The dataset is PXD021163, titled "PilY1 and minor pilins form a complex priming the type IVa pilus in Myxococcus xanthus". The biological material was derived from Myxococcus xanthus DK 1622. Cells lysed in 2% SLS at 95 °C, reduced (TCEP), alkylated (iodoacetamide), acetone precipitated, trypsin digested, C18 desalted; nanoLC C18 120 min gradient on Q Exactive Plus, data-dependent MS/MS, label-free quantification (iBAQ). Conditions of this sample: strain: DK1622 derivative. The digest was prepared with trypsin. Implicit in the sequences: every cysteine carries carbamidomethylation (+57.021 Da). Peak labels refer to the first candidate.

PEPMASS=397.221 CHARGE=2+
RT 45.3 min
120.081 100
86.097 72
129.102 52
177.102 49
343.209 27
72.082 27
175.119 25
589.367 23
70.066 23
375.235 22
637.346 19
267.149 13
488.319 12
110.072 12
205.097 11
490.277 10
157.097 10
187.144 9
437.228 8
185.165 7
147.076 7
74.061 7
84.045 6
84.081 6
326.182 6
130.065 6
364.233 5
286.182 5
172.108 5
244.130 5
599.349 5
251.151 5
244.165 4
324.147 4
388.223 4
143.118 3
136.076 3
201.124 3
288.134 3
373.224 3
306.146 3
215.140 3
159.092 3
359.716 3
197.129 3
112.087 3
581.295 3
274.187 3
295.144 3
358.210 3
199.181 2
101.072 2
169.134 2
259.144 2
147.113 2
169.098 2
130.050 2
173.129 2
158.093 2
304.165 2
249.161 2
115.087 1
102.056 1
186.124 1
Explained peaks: 120.081: imm. F | 129.102: a2 | 343.209: y3 | 72.082: imm. V | 175.119: y1 | 70.066: imm. P | 637.346: y5 | 267.149: internal FF-CO | 490.277: y4 | 157.097: b2 | 326.182: y3-NH3 | 112.087: imm. R-NH3 | 295.144: internal FF | 169.098: internal PA | 158.093: y1-NH3 | 304.165: b3
Putative peptide: GVFFPAR, 95%
Modifications: none
Monoisotopic mass: 792.4283 Da
Cleavages seen: 4 of 6
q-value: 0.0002
Observed mass: 792.427 Da
Residues the ladder does not order: G1-V2, P5-A6
Looks chimeric with: GFTLTVR (2+), giving 205.097: b2 | 274.187: y2 | 306.146: b3 | 375.235: y3 | 488.319: y4 | 589.367: y5